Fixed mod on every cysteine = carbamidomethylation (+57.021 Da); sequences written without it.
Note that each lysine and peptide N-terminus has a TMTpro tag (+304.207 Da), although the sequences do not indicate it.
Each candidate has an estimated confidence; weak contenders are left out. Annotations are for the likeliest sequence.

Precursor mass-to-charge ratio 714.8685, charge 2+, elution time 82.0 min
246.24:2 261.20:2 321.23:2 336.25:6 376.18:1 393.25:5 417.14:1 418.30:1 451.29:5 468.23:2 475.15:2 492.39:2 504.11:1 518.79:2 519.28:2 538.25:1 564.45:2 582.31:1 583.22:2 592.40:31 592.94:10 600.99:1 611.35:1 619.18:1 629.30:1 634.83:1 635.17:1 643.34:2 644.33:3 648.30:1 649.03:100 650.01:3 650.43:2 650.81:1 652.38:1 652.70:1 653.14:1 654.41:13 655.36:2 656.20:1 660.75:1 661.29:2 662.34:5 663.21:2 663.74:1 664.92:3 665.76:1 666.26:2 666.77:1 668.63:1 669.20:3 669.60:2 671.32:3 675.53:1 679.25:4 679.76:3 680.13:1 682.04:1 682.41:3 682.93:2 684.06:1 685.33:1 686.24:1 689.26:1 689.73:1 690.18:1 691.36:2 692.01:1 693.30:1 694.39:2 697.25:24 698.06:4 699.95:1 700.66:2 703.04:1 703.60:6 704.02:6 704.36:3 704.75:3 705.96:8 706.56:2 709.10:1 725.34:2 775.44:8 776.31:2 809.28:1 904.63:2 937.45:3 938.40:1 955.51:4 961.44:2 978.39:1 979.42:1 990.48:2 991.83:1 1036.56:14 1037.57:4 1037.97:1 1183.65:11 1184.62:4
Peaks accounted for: 393.25 is y3, 492.39 is y4, 775.44 is y7, 654.41 is b3, 937.45 is b6, 1036.56 is b7, 1183.65 is b8, 705.96 is p-H2O(2+), 655.36 is b3+i, 776.31 is y7+i, 938.40 is b6+i, 1037.57 is b7+i, 1184.62 is b8+i
Suggested sequence: YGEPGEVFIN
Confidence: 80%
Runners-up: none in contention
Precursor neutral mass: 1427.722 Da

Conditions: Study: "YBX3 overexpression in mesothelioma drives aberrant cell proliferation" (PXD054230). Sampled organism(s): Homo sapiens. Recorded for this sample: material: cultured cells; extract: OOPS interface (RNA-bound proteins); mixed conditions: mesothelioma patient-derived cell lines 7T, 8T, 13T and healthy primary control cells. Protease used: trypsin. Spectra from Orbitrap Fusion Lumos, fragmentation method CID. The fragment scans are low resolution (about ±0.5 m/z).